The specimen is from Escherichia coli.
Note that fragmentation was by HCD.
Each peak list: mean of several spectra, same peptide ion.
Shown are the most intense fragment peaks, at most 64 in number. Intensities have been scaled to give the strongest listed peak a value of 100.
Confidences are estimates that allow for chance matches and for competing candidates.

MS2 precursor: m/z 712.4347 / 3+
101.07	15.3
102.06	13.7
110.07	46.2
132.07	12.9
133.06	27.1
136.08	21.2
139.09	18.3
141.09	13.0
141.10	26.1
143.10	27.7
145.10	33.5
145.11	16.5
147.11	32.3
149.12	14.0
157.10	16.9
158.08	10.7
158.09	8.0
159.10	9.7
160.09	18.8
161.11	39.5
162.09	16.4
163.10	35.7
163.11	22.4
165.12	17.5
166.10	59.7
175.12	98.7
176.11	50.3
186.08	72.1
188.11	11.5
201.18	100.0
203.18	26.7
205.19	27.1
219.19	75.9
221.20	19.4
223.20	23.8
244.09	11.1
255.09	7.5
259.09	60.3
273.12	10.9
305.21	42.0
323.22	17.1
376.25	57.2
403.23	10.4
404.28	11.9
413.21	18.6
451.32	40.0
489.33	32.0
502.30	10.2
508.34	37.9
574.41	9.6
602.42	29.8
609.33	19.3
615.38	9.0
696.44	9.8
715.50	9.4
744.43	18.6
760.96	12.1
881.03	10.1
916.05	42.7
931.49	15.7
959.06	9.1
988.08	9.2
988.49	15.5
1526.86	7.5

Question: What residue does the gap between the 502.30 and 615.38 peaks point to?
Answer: The spacing comes out at 113.08. That corresponds to leucine or isoleucine (L/I), residue mass 113.08.

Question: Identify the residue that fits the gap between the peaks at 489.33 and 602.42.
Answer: With a residue mass of 113.08, leucine or isoleucine (L/I) matches the gap of 113.09.

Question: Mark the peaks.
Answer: 175.12 [y1 +R], 403.23 [y3 +ID], 502.30 [y4 +V], 615.38 [y5 +I], 744.43 [y6 +E], 988.49 [y8 +ED], 376.25 [b1 +(itraq8)-A], 489.33 [b2 +L], 602.42 [b3 +L], 715.50 [b4 +L], 574.41 [b5^2 +K(itraq8)], 696.44 [b7^2 +ED], 760.96 [b8^2 +E], 158.09 [y1-NH3], 273.12 [y2-NH3], 102.06 [imm. E], 305.21 [tag ion]

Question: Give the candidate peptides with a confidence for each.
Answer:
#1 (itraq8)-ALLLK(itraq8)EDEIVIDR, almost certain